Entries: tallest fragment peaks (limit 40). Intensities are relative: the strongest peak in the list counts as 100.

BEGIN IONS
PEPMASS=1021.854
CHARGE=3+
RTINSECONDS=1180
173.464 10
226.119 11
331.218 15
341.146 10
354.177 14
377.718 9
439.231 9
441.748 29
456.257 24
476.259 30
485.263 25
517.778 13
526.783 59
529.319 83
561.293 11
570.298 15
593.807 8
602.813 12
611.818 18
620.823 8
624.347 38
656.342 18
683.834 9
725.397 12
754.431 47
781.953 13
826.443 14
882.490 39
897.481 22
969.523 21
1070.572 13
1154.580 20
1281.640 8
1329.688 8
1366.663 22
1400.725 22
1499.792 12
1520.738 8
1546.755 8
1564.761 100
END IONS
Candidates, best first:
  (tmt)-TPTPQQSTSTAAVPTPDQEATTPAPPSR, firm
Mods: a TMT 6/10/11-plex tag on the N-terminus | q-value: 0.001 | Protein match: Protein kinase domain-containing protein (CTHT_0011720, G0S0Y9) | Precursor neutral mass: 3062.540 Da | Residues the ladder does not order: P2-T3, P4-Q5, S9-A11, P14-T15, P16-D17, Q18-E19, P23-A24, P25-R28
Peak assignments: y(15) 1564.761, b(3) 529.319, b(5) 754.431, b(6) 882.490, y(6) 624.347, y(4) 456.257, y(9) 897.481, y(13) 1366.663, b(12) 1400.725, b(7) 969.523, y(11) 1154.580, b(1) 331.218, y(8) 826.443, internal-PQQ 354.177, b(8) 1070.572, b(13) 1499.792, y(7) 725.397, internal-PQ 226.119, internal-PDQ 341.146, y(4)-NH3 439.231, y(13) 2+ 683.834, b(11) 1329.688, y(15)-H2O 1546.755

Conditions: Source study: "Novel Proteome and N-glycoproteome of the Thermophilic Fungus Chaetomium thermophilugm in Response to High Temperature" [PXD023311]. Sample species: Thermochaetoides thermophila. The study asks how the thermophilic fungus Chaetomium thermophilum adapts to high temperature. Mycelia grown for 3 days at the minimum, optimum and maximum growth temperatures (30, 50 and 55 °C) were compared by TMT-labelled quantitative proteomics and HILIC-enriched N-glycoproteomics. Experimental condition: strain: CGMCC 3.17990; material: mycelium; medium: CCM medium; time: 3 days growth; temperature: 30, 50 and 55 °C mixed in one TMT set; fraction: 4. The peptides come from proteins digested with trypsin. The mass spectrometer used was Q Exactive Plus, with HCD as the fragmentation method.